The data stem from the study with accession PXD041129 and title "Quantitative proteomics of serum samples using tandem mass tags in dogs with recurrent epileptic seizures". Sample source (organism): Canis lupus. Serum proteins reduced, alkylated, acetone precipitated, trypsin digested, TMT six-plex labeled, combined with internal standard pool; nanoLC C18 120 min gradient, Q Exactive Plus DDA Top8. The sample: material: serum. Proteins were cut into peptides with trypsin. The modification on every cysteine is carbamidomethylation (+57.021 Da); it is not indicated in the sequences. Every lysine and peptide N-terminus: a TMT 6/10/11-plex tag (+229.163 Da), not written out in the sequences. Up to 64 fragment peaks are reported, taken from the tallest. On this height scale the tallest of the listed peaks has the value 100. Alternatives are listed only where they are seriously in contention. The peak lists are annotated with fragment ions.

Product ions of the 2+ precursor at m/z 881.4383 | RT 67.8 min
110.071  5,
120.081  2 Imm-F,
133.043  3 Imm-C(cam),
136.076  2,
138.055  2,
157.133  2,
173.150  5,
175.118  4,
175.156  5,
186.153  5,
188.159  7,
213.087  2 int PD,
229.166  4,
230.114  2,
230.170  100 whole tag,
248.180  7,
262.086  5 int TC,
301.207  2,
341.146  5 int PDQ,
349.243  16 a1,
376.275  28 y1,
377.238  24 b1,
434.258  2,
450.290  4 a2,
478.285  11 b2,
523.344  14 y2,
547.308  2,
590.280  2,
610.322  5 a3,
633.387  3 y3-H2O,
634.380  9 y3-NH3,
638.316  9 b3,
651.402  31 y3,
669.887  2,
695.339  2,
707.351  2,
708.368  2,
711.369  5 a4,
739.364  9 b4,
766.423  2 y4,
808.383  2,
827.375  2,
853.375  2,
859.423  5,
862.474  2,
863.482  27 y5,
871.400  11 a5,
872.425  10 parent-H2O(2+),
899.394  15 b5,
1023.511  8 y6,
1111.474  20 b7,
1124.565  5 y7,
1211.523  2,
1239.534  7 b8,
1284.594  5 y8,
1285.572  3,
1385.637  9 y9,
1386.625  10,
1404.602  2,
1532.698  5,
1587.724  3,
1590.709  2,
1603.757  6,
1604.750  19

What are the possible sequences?
FTCTCPDQFK, 0.99

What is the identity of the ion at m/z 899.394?
Ion: b5. m/z: 899.394. Corresponds to the first 5 residues (FTCTC), charge 1+.

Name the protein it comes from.
Factor VII-activating protease (A0A8C0TDB5), residues 172 to 181 (not unique: other genes encoding it, 2).

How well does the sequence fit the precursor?
Theoretical m/z 881.4389; mass error -0.6 ppm.

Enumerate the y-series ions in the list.
y1, y2, y3, y4, y5, y6, y7, y8 and y9.